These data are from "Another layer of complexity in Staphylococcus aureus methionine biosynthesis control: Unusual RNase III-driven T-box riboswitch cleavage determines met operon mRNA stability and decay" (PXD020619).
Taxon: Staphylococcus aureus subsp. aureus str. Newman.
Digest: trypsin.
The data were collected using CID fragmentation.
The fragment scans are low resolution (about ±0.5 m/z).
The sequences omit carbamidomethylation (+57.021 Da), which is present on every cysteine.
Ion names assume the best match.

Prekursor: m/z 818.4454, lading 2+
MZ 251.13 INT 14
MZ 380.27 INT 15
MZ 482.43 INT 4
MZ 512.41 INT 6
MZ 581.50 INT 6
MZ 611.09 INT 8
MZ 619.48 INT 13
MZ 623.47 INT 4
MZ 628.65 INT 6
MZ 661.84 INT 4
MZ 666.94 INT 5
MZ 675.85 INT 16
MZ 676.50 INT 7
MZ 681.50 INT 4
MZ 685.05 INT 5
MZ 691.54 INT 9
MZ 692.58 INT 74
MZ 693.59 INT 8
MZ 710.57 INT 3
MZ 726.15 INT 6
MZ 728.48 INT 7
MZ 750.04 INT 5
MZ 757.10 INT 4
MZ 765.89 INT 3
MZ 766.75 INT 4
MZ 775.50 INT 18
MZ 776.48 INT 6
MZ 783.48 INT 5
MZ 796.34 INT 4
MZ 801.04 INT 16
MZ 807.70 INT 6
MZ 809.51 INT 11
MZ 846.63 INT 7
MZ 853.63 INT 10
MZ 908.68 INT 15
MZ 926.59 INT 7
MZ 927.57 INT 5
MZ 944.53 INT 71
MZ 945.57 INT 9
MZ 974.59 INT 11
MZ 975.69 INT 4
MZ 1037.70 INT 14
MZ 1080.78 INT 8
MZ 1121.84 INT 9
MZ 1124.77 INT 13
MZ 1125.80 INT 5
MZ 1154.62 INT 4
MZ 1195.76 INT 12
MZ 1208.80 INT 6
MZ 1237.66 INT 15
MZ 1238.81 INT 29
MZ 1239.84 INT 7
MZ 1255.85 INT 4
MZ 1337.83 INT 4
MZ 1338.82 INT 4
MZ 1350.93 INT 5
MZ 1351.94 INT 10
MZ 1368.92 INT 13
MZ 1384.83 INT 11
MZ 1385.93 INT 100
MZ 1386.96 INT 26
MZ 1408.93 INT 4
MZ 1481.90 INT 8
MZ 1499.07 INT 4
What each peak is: 482.43 -> y4+, 692.58 -> y6+ +PI, 807.70 -> y7+ +D, 908.68 -> y8+ +T, 1037.70 -> y9+ +E, 1124.77 -> y10+ +S, 1238.81 -> y11+ +N, 1385.93 -> y12+ +F, 1499.07 -> y13+ +I, 750.04 -> y13++, 251.13 -> b2+ +HI, 512.41 -> b4+ +FN, 728.48 -> b6+ +SE, 944.53 -> b8+ +TD, 1154.62 -> b10+ +PI, 1255.85 -> b11+ +T, 380.27 -> b3-H2O+, 581.50 -> b5-H2O+, 710.57 -> b6-H2O+, 926.59 -> b8-H2O+, 1237.66 -> b11-H2O+, 1350.93 -> b12-H2O+, 1368.92 -> b12+ or y12-NH3+, 809.51 -> parent-H2O++, 945.57 -> b8+ 13C, 1125.80 -> y10+ 13C, 1239.84 -> y11+ 13C, 1386.96 -> y12+ 13C
Proposed peptide: HIFNSETDPITLIK[+8.0142] (0.99)
Formula: C68[13C]6H118N16[15N]2O23; Share of listed intensity explained: 65%; Backbone bonds with an ion: 10 of 13; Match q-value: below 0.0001; Order not shown by the fragments: P9-I10, L12-K14